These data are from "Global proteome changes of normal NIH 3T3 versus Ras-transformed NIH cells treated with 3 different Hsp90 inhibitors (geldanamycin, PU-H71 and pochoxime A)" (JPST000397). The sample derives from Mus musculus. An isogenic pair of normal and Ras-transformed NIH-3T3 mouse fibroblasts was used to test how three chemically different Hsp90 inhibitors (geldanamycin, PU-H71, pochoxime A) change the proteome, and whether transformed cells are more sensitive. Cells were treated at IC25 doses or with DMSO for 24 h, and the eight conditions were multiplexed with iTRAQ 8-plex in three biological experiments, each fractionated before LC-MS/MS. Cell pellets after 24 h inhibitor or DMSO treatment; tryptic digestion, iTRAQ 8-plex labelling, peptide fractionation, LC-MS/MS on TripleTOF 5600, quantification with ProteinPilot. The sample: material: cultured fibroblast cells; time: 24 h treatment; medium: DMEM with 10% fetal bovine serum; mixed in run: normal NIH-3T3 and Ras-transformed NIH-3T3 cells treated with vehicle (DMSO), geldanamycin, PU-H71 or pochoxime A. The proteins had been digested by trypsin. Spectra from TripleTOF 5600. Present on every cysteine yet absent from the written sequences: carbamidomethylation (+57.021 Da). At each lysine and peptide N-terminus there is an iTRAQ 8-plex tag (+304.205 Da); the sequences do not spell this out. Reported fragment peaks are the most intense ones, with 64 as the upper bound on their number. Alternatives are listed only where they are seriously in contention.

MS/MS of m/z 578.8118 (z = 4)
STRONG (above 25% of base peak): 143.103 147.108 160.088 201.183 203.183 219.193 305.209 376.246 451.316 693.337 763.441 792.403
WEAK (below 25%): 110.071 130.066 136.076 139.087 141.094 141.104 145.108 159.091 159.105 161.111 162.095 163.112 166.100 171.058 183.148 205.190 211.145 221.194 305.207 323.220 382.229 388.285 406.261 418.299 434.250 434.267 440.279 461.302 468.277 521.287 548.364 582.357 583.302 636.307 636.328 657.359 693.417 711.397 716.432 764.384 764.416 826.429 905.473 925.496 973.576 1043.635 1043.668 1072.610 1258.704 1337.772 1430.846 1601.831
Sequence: YDGKWEVDEMK (high, 99%)
Monoisotopic mass: 2311.2286 Da
Precursor error: -4.6 ppm
Intensity explained: 20%
Bond coverage: 9 of 10
Protein match: Calnexin (Canx, P35564)
Location: 101-111
Protein's organism: Mus musculus
Precursor neutral mass: 2311.218 Da
Fragment matches: 136.08 = immonium Y, 159.09 = immonium W, 440.28 = a1, 451.32 = y1, 468.28 = b1, 582.36 = y2, 583.30 = b2, 711.40 = y3, 826.43 = y4, 925.50 = y5, 1072.61 = b4, 1258.70 = b5, 1601.83 = b8